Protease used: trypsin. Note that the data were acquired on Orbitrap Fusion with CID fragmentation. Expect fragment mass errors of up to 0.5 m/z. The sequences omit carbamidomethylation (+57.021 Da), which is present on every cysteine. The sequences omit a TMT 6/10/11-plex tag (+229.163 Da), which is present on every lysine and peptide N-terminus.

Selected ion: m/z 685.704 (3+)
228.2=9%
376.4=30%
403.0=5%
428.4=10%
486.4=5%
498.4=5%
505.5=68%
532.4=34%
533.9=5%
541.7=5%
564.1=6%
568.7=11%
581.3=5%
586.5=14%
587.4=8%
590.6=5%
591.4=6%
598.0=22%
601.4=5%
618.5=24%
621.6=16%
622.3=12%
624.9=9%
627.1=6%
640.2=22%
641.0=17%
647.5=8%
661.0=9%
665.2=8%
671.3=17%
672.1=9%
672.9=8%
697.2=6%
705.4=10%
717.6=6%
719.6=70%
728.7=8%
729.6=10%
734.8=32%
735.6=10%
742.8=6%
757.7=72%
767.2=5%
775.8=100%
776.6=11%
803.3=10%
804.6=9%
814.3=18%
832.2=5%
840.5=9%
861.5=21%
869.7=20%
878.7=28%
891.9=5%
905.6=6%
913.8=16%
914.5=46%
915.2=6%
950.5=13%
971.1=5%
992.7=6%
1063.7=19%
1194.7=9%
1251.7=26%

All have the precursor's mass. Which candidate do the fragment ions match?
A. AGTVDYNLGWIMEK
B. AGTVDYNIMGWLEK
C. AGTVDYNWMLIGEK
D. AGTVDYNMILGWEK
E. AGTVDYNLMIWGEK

B (AGTVDYNIMGWLEK).

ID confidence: high, 99%
Fragment annotation:
- 376.4: y(1)
- 403.0: y(4)++
- 505.5: y(2)
- 532.4: b(8)++
- 598.0: b(9)++
- 618.5: y(3)
- 719.6: b(11)++
- 767.2: b(12)-H2O++
- 775.8: b(12)++
- 804.6: y(4)
- 840.5: b(13)++ or y(12)-H2O++
- 861.5: y(5)
- 950.5: b(7)
- 992.7: y(6)
- 1063.7: b(8)
- 1194.7: b(9)
- 1251.7: b(10)